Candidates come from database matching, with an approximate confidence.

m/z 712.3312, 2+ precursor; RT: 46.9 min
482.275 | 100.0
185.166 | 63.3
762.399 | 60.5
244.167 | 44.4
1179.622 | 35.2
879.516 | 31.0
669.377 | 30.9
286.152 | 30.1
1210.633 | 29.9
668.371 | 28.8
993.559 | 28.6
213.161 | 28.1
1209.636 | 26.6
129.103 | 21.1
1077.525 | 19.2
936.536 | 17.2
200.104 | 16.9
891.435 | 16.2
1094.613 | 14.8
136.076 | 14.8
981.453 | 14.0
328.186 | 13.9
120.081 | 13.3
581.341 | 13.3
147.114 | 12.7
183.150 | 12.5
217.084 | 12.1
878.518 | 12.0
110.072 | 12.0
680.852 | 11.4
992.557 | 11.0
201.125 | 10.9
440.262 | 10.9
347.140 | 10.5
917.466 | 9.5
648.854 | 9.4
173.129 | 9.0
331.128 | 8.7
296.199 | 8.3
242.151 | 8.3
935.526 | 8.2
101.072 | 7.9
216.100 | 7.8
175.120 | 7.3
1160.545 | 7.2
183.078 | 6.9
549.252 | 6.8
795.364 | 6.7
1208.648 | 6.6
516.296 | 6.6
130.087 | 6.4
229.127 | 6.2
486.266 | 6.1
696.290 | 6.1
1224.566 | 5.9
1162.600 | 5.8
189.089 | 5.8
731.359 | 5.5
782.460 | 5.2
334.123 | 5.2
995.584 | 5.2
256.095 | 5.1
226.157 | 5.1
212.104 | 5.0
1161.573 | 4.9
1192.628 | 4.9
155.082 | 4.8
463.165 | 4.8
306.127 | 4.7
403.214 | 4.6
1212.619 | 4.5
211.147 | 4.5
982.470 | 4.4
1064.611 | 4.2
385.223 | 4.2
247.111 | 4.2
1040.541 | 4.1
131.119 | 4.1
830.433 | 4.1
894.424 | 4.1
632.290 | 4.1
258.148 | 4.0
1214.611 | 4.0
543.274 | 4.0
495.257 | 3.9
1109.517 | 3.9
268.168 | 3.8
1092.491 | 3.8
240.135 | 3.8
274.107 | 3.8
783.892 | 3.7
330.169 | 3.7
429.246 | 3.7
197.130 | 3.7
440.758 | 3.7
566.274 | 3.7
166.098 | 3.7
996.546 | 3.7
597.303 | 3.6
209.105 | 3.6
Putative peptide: AQM(ox)WEPVYRPM
Conf.: 90%
Other possibilities: none
Monoisotopic mass: 1422.6424 Da | Precursor mass error: +3.8 ppm | Explained intensity: 15% | Bonds covered: 7 of 10 | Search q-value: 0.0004 | Source protein: NAD-dependent malic enzyme, mitochondrial (MAE1, P36013) | Residues: 645-655 | Taxon: Saccharomyces cerevisiae | Residues whose order the peaks leave open: A1-Q2, P6-V7, P10-M11
Peaks accounted for: 247.11 (y2), 403.21 (y3), 566.27 (y4), 762.40 (y6), 891.44 (y7), 1077.53 (y8), 1224.57 (y9), 200.10 (b2), 347.14 (b3), 549.25 (y4-NH3), 183.08 (b2-NH3), 101.07 (imm(Q)), 136.08 (imm(Y))

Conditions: The specimen is from Saccharomyces cerevisiae. Sample details: material: mitochondria; genotype: wild type; method: Orbitrap Exploris 480, DDA positive mode. Peptides were produced with trypsin as the protease. Peptides were fragmented with HCD.